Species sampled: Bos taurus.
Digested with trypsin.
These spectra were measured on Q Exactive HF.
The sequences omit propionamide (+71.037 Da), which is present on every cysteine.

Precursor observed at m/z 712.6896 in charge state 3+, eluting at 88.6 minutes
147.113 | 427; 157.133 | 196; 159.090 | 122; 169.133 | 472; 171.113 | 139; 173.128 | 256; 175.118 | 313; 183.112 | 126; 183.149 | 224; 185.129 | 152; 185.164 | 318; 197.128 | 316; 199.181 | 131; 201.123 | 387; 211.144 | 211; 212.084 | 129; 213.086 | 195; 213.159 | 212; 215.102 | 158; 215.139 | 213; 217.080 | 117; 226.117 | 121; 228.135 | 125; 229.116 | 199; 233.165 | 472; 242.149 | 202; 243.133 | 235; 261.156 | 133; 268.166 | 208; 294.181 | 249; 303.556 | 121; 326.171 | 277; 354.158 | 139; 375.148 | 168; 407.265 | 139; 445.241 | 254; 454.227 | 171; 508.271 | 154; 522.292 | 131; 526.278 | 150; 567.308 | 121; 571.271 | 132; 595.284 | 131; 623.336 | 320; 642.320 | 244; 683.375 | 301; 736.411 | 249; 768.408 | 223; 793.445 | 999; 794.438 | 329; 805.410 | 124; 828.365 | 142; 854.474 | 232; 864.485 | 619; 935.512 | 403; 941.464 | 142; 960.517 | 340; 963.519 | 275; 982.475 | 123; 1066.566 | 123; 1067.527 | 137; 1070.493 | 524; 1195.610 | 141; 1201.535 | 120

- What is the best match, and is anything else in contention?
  {"ASTDPVAADLEMAAGLTDIFK": "99%"}

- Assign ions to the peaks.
  793.45 y7, 864.49 y8, 1070.49 b11, 147.11 y1, 935.51 y9, 623.34 y5, 736.41 y6, 294.18 y2, 642.32 b7, 268.17 internal PVA, 242.15 internal VAA, 454.23 internal PVAAD, 375.15 b4, 941.46 b10, 828.37 b9, 1195.61 y11, 407.27 y3, 571.27 b6, 522.29 y4, 1066.57 y10, 1201.54 b12

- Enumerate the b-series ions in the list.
  b4, b6, b7, b9, b10, b11 and b12.

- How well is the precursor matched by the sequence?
  Compared with the calculated m/z (712.6892), the error amounts to +0.6 ppm.

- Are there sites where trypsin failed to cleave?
  No site was missed.